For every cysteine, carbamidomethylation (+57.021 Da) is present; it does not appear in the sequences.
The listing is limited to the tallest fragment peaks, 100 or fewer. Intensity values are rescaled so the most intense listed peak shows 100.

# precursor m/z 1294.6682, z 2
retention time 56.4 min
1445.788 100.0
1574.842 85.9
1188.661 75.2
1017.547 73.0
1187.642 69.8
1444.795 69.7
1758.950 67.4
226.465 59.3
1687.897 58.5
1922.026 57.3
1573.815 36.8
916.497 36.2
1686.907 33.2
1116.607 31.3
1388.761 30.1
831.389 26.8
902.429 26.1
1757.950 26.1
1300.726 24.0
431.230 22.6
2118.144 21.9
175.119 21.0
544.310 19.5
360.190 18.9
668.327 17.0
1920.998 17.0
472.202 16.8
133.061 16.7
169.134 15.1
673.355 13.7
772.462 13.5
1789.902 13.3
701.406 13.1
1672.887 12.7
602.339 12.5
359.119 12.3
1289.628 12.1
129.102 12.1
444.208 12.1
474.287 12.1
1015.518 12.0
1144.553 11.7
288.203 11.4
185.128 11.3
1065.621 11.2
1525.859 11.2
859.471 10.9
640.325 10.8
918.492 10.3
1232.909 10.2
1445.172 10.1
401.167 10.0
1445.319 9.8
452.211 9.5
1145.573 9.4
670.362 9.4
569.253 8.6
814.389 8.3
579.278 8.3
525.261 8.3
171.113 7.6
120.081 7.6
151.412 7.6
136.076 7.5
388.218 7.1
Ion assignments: {"136.076": "immonium Y", "171.113": "b2", "175.119": "y1", "185.128": "internal-AL", "288.203": "y2", "359.119": "internal-GDDA", "360.190": "internal-PVY", "401.167": "b4", "431.230": "internal-APVY", "444.208": "a5", "472.202": "b5", "474.287": "y3", "544.310": "internal-PVYAL", "569.253": "b6", "602.339": "y4", "640.325": "a7", "668.327": "b7", "673.355": "internal-PVYALE", "701.406": "y5", "831.389": "b8", "859.471": "y7", "902.429": "b9", "916.497": "y8", "1015.518": "b10", "1017.547": "y9", "1116.607": "y10", "1144.553": "b11", "1187.642": "y11", "1300.726": "y12", "1444.795": "y14", "1445.788": "y14 isotope", "1573.815": "y15", "1686.907": "y16", "1687.897": "y16 isotope", "1757.950": "y17", "1920.998": "y18"}
Call: LGDDAPVYALEGSIAVTGSAVQWLR 99%
Modified residues: none; Error: -2.5 ppm; Share of listed intensity explained: 59%; Order not fixed by the main ion series: L1-G2, G12-S13, S19-A20

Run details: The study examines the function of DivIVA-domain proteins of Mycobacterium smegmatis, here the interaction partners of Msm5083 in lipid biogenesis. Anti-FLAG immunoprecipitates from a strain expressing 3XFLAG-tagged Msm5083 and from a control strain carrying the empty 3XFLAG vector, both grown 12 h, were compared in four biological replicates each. The sample: organism: Mycobacterium smegmatis; material: cell lysate immunoprecipitate; treatment: anti-FLAG pull-down; time: 12 h growth. The sample was digested using trypsin. The measurements used orbitrap as the mass spectrometer and HCD for fragmentation.